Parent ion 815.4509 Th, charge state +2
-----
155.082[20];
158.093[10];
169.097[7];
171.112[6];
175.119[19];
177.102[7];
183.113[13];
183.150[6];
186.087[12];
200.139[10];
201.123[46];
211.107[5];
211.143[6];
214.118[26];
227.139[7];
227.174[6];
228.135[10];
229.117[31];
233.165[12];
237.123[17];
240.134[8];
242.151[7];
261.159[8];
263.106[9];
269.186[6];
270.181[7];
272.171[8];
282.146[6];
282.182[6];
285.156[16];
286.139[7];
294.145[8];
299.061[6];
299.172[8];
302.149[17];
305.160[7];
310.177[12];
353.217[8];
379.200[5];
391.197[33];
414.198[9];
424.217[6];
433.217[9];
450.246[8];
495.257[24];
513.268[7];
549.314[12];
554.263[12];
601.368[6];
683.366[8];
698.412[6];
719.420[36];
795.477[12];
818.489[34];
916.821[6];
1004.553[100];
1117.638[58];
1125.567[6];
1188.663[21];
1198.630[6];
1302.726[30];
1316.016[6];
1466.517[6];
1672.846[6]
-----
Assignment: EVVNALGEVGLVQFR
How sure: very high, 99%
Also possible: -
Formula: C73H120N20O22
Calculated monoisotopic mass: 1628.8886 Da
Share of listed intensity explained: 66%
Protein: V-type proton ATPase subunit a (MMYC01_209088, A0A175VTB0)
Location: 28-42
Measured neutral mass: 1628.887 Da
Stretches of unproven order: E1-V2, G10-L11, Q13-F14
Ions assigned: 158.09 is y1-NH3 | 171.11 is int LG | 175.12 is y1 | 186.09 is int NA | 200.14 is int VQ-CO | 201.12 is a2 | 211.11 is b2-H2O | 214.12 is int VN | 228.14 is int VQ | 229.12 is b2 | 242.15 is int ALG | 270.18 is int VGL | 285.16 is int VNA | 286.14 is int GEV | 299.17 is int NAL | 305.16 is y2-NH3 | 310.18 is b3-H2O | 424.22 is b4-H2O | 433.22 is y3-NH3 | 450.25 is y3 | 495.26 is b5-H2O | 513.27 is b5 | 549.31 is y4 | 683.37 is b7 | 719.42 is y6 | 818.49 is y7 | 1004.55 is y9 | 1117.64 is y10 | 1188.66 is y11 | 1302.73 is y12

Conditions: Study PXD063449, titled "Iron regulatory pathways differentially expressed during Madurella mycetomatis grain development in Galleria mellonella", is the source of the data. Biological source: Madurella mycetomatis. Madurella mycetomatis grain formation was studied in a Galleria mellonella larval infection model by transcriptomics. Conditions of this sample: strain: MM55; material: mycelia; treatment: iron limitation; time: 7 days; medium: iron-deplete yeast nitrogen base with glucose and glutamine, pH 6.5; extract: SDS lysate, FASP tryptic digest. Proteins were subjected to digestion with trypsin. How were the spectra acquired? On Q Exactive, using HCD.